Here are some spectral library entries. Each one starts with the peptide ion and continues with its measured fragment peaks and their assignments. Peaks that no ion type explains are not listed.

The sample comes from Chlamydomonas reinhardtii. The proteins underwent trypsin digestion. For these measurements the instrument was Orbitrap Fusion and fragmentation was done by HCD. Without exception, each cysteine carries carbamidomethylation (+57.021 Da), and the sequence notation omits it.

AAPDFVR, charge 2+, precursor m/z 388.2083
115.087 21 a2
120.081 11 Imm-F
143.082 9 b2
158.092 4 y1-NH3
175.119 27 y1
185.092 15 PD-CO internal
213.087 20 PD internal
219.149 5 FV-CO internal
247.143 4 FV internal
257.160 5 y2-NH3
274.187 6 y2
317.171 100 y5++
360.155 9 PDF internal
421.255 69 y3
519.256 4 y4-NH3
536.282 100 y4
616.308 4 y5-NH3
633.335 58 y5
ID confidence: 99%

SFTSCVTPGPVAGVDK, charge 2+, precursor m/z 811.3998
207.113 30 a2
235.107 10 b2
248.069 5 SC internal
262.139 9 y2
318.144 5 b3-H2O
336.155 8 b3
351.202 6 PGPV internal
405.176 11 b4-H2O
418.229 8 y4
422.239 6 PGPVA internal
448.185 5 TSCV internal
489.266 20 y5
565.206 7 b5-H2O
685.387 11 y7
742.409 13 y8
765.321 4 b7-H2O
802.393 4 precursor-H2O++
839.461 100 y9
940.509 35 y10
1039.579 8 y11
1199.609 6 y12
1286.642 6 y13
ID confidence: 99%

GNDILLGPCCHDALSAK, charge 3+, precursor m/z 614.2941
129.102 19 y1-H2O
147.113 18 y1
155.045 14 b2-NH3
172.072 15 b2
199.180 16 IL-CO internal
201.123 14 y2-NH3
227.175 17 IL internal
270.072 19 b3-NH3
284.197 25 LLG internal
287.098 67 b3
305.181 22 y3
400.182 18 b4
531.228 13 y9++
579.755 47 y10++
599.260 12 y11-H2O++
608.265 100 y11++
664.807 73 y12++
721.349 45 y13++
741.390 13 y7
777.890 14 y14++
901.419 17 y8
1215.520 13 y11
ID confidence: 99%

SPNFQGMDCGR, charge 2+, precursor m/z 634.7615
157.097 45 a2
185.092 25 b2
281.124 21 b3-H2O
299.135 18 b3
392.171 28 y3
591.245 32 y10++
626.246 25 precursor-NH3++
638.239 18 y5
695.261 100 y6
823.319 37 y7
970.389 36 y8
1067.400 21 y9-NH3
1084.430 21 y9
ID confidence: 99%